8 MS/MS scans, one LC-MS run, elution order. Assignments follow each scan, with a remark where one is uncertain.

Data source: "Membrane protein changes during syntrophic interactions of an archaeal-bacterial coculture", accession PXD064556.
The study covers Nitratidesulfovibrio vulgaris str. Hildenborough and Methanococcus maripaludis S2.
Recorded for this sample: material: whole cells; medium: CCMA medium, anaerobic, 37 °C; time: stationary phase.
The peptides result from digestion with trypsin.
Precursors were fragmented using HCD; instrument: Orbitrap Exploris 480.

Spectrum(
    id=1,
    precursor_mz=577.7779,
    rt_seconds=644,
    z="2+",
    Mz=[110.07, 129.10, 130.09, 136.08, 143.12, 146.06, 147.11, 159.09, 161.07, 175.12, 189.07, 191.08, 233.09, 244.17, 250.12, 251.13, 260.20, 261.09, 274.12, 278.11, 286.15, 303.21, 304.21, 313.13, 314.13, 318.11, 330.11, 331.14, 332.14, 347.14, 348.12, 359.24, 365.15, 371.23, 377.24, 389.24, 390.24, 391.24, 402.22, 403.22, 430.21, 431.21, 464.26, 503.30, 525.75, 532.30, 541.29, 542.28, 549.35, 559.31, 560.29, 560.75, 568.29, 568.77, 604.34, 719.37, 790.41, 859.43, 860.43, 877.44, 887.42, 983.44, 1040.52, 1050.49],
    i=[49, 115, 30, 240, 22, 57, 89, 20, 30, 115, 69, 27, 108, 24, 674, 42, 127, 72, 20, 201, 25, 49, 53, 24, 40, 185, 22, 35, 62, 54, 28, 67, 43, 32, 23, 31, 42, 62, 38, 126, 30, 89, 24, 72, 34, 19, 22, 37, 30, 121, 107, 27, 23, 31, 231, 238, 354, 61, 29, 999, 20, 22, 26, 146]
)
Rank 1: NYSADTTVQR (confidence 0.99)
Formula: C47H75N15O19
Bond coverage: 6 of 9
Protein match: Organic solvent tolerance protein, putative (DVU_0954, Q72DH5)
Position in protein: 389-398
Ion assignments: 136.08 [imm(Y)]; 175.12 [y(1)]; 250.12 [a(2)]; 261.09 [b(2)-NH3]; 278.11 [b(2)]; 286.15 [y(2)-NH3]; 347.14 [b(3)-H2O]; 348.12 [b(3)-NH3]; 365.15 [b(3)]; 503.30 [y(4)]; 568.77 [parent-H2O^2+]; 604.34 [y(5)]; 719.37 [y(6)]; 790.41 [y(7)]; 859.43 [y(8)-H2O]; 877.44 [y(8)]

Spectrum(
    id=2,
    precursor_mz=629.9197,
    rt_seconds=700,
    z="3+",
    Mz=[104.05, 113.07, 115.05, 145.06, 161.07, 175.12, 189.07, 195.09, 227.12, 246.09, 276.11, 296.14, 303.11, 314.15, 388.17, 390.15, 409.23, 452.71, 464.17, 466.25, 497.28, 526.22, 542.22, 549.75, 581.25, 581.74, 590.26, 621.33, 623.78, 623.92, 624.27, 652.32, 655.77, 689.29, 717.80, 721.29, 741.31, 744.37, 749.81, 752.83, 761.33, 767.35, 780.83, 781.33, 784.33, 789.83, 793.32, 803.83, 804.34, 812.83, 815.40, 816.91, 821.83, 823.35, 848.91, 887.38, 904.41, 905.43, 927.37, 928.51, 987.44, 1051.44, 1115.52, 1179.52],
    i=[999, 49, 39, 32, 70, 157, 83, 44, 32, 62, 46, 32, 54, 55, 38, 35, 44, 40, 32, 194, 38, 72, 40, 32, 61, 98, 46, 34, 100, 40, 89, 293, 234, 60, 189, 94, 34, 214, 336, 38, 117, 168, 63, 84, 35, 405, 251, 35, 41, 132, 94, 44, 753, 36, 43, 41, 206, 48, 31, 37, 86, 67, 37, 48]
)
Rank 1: GGMGSGMMQM[Oxidation]HDGEGPHR (confidence 0.99)
Formula: C72H114N26O26S4
Bond coverage: 14 of 17
Protein match: Zinc resistance-associated protein homolog (DVU_3384, Q725P0)
Position in protein: 152-169
Ion assignments: 104.05 [imm(M)]; 115.05 [b(2)]; 145.06 [internal GS]; 161.07 [internal GM-CO]; 175.12 [y(1)]; 189.07 [internal GM]; 246.09 [b(3)]; 303.11 [b(4)]; 390.15 [b(5)]; 409.23 [y(3)]; 452.71 [y(8)^2+]; 466.25 [y(4)]; 526.22 [y(9)^2+]; 581.25 [y(10)-H2O^2+]; 581.74 [y(10)-NH3^2+]; 590.26 [y(10)^2+]; 623.92 [parent-H2O^3+]; 652.32 [y(6)]; 655.77 [y(11)^2+]; 689.29 [y(12)-CH4SO^2+]; 717.80 [y(13)-CH4SO^2+]; 721.29 [y(12)^2+]; 749.81 [y(13)^2+]; 761.33 [y(14)-CH4SO^2+]; 767.35 [y(7)]; 789.83 [y(15)-CH4SO^2+]; 793.32 [y(14)^2+]; 812.83 [y(15)-H2O^2+]; 821.83 [y(15)^2+]; 887.38 [y(8)-NH3]; 904.41 [y(8)]; 987.44 [y(9)-CH4SO]; 1051.44 [y(9)]

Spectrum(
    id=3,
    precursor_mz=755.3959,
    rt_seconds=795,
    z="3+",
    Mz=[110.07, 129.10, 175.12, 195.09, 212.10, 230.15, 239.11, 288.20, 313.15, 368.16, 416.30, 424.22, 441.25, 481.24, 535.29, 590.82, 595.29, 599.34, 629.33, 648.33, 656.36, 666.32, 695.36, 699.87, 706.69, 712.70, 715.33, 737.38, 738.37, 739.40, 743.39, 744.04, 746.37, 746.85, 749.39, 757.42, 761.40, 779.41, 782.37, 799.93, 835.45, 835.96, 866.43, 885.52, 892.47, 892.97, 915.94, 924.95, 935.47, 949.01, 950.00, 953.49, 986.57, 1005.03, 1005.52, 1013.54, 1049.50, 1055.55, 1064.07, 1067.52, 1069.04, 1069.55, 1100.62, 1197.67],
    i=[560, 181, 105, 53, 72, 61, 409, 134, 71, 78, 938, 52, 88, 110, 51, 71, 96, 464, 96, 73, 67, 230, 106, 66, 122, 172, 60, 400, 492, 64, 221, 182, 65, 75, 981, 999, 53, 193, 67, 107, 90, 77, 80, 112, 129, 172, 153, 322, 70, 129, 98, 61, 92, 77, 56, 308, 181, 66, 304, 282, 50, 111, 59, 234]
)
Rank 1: HTELNALSSNPNTKPEDIRK (confidence 0.99)
Formula: C95H158N30O34
Bond coverage: 14 of 19
Protein match: Zinc resistance-associated protein homolog (DVU_3384, Q725P0)
Position in protein: 78-97
Ion assignments: 110.07 [imm(H)]; 129.10 [y(1)-H2O]; 212.10 [internal NP]; 230.15 [internal TK]; 239.11 [b(2)]; 313.15 [internal PNT]; 368.16 [b(3)]; 416.30 [y(3)]; 441.25 [internal PNTK]; 481.24 [b(4)]; 590.82 [y(10)-NH3^2+]; 595.29 [b(5)]; 599.34 [y(10)^2+]; 656.36 [y(11)^2+]; 666.32 [b(6)]; 699.87 [y(12)^2+]; 743.39 [y(13)^2+]; 749.39 [parent-H2O^3+]; 757.42 [y(6)]; 761.40 [b(7)-H2O]; 779.41 [b(7)]; 799.93 [y(14)^2+]; 835.45 [y(15)^2+]; 866.43 [b(8)]; 885.52 [y(7)]; 892.47 [y(16)^2+]; 892.97 [y(16)^2+ iso1]; 915.94 [b(17)-H2O^2+]; 924.95 [b(17)^2+]; 935.47 [b(9)-H2O]; 949.01 [y(17)^2+]; 986.57 [y(8)]; 1005.03 [y(18)-NH3^2+]; 1013.54 [y(18)^2+]; 1049.50 [b(10)-H2O]; 1055.55 [y(19)-NH3^2+]; 1064.07 [y(19)^2+]; 1067.52 [b(10)]; 1197.67 [y(10)]

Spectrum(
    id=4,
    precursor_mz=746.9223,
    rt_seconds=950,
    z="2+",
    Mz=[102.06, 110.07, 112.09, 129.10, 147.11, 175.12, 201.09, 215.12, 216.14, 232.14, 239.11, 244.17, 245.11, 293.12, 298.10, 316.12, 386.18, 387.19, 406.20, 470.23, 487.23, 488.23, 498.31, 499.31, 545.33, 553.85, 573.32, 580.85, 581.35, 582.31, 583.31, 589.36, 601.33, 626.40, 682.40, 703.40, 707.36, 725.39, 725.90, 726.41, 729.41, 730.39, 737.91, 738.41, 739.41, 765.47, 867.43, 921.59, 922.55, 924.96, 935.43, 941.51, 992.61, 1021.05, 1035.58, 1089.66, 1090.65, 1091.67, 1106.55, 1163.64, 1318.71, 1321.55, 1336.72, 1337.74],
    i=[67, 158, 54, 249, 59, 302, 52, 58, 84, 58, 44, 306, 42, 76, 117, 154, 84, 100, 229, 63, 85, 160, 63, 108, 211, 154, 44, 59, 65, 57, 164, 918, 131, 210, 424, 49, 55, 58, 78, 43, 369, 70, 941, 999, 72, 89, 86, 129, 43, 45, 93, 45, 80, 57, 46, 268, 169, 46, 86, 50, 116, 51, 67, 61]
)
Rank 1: EGEAPAGVRPVVVGR (confidence 0.90)
Formula: C64H109N21O20
Bond coverage: 6 of 14
Protein match: Glycosyl transferase, group 1 family protein (DVU_2635, Q728G8)
Position in protein: 45-59
Ion assignments: 102.06 [a(1)]; 112.09 [imm(R-NH3)]; 175.12 [y(1)]; 201.09 [internal EA]; 215.12 [y(2)-NH3]; 232.14 [y(2)]; 298.10 [b(3)-H2O]; 316.12 [b(3)]; 545.33 [y(11)-NH3^2+]; 553.85 [y(11)^2+]; 580.85 [y(12)-NH3^2+]; 581.35 [y(12)-NH3^2+ iso1]; 589.36 [y(12)^2+]; 626.40 [y(6)]; 682.40 [y(14)^2+]; 737.91 [parent-H2O^2+]; 738.41 [parent-H2O^2+ iso1]; 765.47 [y(7)-NH3]; 867.43 [b(9)]; 992.61 [y(10)-NH3]; 1089.66 [y(11)-NH3]; 1318.71 [b(14)]

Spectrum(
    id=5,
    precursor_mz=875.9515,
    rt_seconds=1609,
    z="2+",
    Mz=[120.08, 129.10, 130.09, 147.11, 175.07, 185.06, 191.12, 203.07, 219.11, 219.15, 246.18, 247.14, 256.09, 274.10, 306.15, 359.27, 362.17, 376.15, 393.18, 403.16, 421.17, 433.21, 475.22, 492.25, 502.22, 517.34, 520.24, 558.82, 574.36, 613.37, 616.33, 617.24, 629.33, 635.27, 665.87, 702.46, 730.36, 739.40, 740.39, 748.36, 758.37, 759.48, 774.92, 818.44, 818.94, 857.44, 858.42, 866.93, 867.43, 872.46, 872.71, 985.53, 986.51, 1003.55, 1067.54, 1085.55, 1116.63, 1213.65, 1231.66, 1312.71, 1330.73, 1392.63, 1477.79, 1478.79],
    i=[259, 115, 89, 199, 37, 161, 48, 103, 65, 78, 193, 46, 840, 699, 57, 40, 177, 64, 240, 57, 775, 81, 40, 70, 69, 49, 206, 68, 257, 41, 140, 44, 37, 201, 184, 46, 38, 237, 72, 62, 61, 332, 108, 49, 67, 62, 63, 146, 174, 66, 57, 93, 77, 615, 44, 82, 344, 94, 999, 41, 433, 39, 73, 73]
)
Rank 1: DSAFVDIEDGKGGTIVK (confidence 0.99)
Formula: C76H123N19O28
Bond coverage: 14 of 16
Protein match: DNA-directed RNA polymerase subunit beta (rpoB, Q727C7)
Position in protein: 248-264
Ion assignments: 120.08 [imm(F)]; 129.10 [y(1)-H2O]; 130.09 [y(1)-NH3]; 147.11 [y(1)]; 175.07 [a(2)]; 185.06 [b(2)-H2O]; 191.12 [internal AF-CO]; 203.07 [b(2)]; 219.11 [internal AF]; 219.15 [internal FV-CO]; 246.18 [y(2)]; 247.14 [internal FV]; 256.09 [b(3)-H2O]; 274.10 [b(3)]; 306.15 [internal SAF]; 359.27 [y(3)]; 362.17 [internal FVD]; 393.18 [a(4)]; 403.16 [b(4)-H2O]; 421.17 [b(4)]; 433.21 [internal AFVD]; 492.25 [a(5)]; 517.34 [y(5)]; 520.24 [b(5)]; 558.82 [y(11)^2+]; 574.36 [y(6)]; 616.33 [y(12)^2+]; 635.27 [b(6)]; 665.87 [y(13)^2+]; 702.46 [y(7)]; 739.40 [y(14)^2+]; 748.36 [b(7)]; 759.48 [y(8)]; 774.92 [y(15)^2+]; 818.44 [y(16)^2+]; 818.94 [y(16)^2+ iso1]; 985.53 [y(10)-H2O]; 986.51 [y(10)-NH3]; 1003.55 [y(10)]; 1116.63 [y(11)]; 1213.65 [y(12)-H2O]; 1231.66 [y(12)]; 1312.71 [y(13)-H2O]; 1330.73 [y(13)]; 1392.63 [b(14)]; 1477.79 [y(14)]; 1478.79 [y(14) iso1]

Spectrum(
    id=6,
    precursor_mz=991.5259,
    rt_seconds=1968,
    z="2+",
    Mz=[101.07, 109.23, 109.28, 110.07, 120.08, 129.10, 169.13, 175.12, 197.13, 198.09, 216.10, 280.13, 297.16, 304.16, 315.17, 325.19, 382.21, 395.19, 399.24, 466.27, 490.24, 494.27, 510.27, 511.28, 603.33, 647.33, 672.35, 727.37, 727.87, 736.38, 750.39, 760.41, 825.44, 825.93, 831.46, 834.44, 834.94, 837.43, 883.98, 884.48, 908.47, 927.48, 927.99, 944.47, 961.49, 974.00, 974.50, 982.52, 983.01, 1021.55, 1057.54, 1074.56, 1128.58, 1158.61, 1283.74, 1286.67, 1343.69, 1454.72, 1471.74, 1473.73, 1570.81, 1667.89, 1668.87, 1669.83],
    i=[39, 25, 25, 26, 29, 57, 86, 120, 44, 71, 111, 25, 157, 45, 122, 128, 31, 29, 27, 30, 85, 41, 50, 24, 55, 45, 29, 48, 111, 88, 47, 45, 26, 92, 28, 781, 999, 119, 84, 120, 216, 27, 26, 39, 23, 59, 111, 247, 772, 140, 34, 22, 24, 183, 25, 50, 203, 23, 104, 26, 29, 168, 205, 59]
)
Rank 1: QSVPVQGQHLASFLWER (confidence 0.99)
Formula: C90H136N26O25
Bond coverage: 15 of 16
Protein match: Cysteine-rich domain protein (DVU_1783, Q72B55)
Position in protein: 231-247
Ion assignments: 101.07 [a(1)]; 110.07 [imm(H)]; 120.08 [imm(F)]; 169.13 [internal VP-CO]; 175.12 [y(1)]; 197.13 [internal VP]; 198.09 [b(2)-H2O]; 216.10 [b(2)]; 297.16 [b(3)-H2O]; 304.16 [y(2)]; 315.17 [b(3)]; 325.19 [internal PVQ]; 382.21 [internal PVQG]; 395.19 [b(4)-NH3]; 490.24 [y(3)]; 494.27 [b(5)-NH3]; 510.27 [internal PVQGQ]; 603.33 [y(4)]; 647.33 [internal PVQGQH]; 672.35 [y(11)^2+]; 727.37 [y(12)-H2O^2+]; 727.87 [y(12)-NH3^2+]; 736.38 [y(12)^2+]; 750.39 [y(5)]; 825.44 [y(14)-H2O^2+]; 825.93 [y(14)-NH3^2+]; 834.44 [y(14)^2+]; 834.94 [y(14)^2+ iso1]; 837.43 [y(6)]; 883.98 [y(15)^2+]; 884.48 [y(15)^2+ iso1]; 908.47 [y(7)]; 944.47 [b(9)-NH3]; 961.49 [b(9)]; 982.52 [parent-H2O^2+]; 983.01 [parent-NH3^2+]; 1021.55 [y(8)]; 1057.54 [b(10)-NH3]; 1128.58 [b(11)-NH3]; 1158.61 [y(9)]; 1286.67 [y(10)]; 1343.69 [y(11)]; 1454.72 [y(12)-NH3]; 1471.74 [y(12)]; 1570.81 [y(13)]; 1667.89 [y(14)]

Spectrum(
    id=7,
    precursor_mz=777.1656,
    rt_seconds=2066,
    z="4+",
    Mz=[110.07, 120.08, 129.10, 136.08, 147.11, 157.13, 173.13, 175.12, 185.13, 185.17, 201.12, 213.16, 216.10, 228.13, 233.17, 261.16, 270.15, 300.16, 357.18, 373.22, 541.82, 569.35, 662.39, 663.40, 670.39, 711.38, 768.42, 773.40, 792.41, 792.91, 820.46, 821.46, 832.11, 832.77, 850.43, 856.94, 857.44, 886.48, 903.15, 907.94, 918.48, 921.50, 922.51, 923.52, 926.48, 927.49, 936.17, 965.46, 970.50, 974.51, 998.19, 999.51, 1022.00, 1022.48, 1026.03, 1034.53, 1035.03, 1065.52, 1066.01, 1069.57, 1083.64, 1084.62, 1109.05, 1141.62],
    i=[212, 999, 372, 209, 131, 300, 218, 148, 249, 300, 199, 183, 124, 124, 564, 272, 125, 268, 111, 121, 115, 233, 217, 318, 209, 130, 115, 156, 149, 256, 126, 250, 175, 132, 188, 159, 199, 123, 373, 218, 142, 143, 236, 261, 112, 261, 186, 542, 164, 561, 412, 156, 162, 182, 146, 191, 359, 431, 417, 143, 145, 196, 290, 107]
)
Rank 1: LADVNVGRLEVNLELVREEGDDTPVPTR (confidence 0.90)
Formula: C132H221N39O47
Bond coverage: 12 of 27
Protein match: Ribonuclease R (rnr, Q728Y5)
Position in protein: 697-724
Ion assignments: 157.13 [a(2)]; 175.12 [y(1)]; 185.13 [b(2)]; 228.13 [y(4)-NH3^2+]; 300.16 [b(3)]; 357.18 [internal NLE]; 373.22 [y(3)]; 569.35 [y(5)]; 670.39 [y(6)]; 792.41 [y(14)^2+]; 832.11 [y(22)^3+]; 856.94 [y(15)^2+]; 857.44 [y(15)^2+ iso1]; 903.15 [y(24)^3+]; 936.17 [y(25)^3+]; 970.50 [y(17)^2+]; 974.51 [y(26)^3+]; 998.19 [y(27)^3+]

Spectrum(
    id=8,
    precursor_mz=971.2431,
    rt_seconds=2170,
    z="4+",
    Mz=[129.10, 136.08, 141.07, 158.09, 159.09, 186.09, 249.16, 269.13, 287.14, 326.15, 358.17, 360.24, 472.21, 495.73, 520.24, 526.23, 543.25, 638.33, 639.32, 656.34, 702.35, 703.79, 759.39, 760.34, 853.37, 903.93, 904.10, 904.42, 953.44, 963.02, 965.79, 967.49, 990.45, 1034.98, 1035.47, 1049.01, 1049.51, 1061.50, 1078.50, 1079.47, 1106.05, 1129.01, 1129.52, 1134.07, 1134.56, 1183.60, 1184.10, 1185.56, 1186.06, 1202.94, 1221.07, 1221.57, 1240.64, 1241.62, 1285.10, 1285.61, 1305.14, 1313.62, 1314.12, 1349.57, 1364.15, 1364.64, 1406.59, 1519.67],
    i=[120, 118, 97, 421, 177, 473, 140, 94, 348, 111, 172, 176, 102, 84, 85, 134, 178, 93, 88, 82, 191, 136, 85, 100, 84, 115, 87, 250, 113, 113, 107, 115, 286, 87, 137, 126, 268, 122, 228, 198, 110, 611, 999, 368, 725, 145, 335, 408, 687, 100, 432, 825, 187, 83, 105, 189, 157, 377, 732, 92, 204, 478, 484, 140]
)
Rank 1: IYNELQKDGNVELVGLSDMNKDRLNEVSEEFGVK (confidence 0.60); alternatively something else (confidence 0.40)
Ion assignments: 129.10 [y(1)-H2O]; 136.08 [imm(Y)]; 249.16 [a(2)]; 520.24 [b(4)]; 702.35 [b(12)^2+]; 1049.01 [y(18)^2+]; 1049.51 [y(18)^2+ iso1]; 1134.07 [y(20)^2+]; 1183.60 [y(21)^2+]; 1184.10 [y(21)^2+ iso1]